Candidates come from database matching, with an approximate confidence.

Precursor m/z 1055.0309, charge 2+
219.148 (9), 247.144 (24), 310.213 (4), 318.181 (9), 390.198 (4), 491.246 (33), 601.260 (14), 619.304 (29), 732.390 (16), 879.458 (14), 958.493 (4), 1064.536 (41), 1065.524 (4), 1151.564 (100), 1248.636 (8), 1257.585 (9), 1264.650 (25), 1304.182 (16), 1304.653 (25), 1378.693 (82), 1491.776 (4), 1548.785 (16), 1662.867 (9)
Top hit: VFAENGINISGQFLQTNEK
Estimated confidence: 99%
PTMs: none
Calculated mass: 2108.0538 Da
Intensity explained: 85%
Backbone bonds with an ion: 13 of 18
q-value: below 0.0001
Source protein: D-3-phosphoglycerate dehydrogenase (serA, Q88CM5)
Location: 358-376
Protein's organism: Pseudomonas putida
Measured neutral mass: 2108.047 Da
Residues the ladder does not order: V1-F2, E4-N5, G11-Q12, N17-K19
What each peak is: 219.148 (a_2), 247.144 (b_2), 318.181 (b_3), 390.198 (y_3), 491.246 (y_4), 601.260 (b_6-NH3), 619.304 (y_5), 732.390 (y_6), 879.458 (y_7), 958.493 (b_9), 1064.536 (y_9), 1151.564 (y_10), 1264.650 (y_11), 1378.693 (y_12), 1491.776 (y_13), 1548.785 (y_14)

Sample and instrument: The biological source of the sample is Pseudomonas putida KT2440. Experimental condition: strain: PaW85 (KT2440 isogenic); material: whole cells; genotype: rluA deletion; medium: M9 glucose + casamino acids; time: mid-log phase. Enzymatic digestion was performed using trypsin. Instrument | LTQ Orbitrap XL.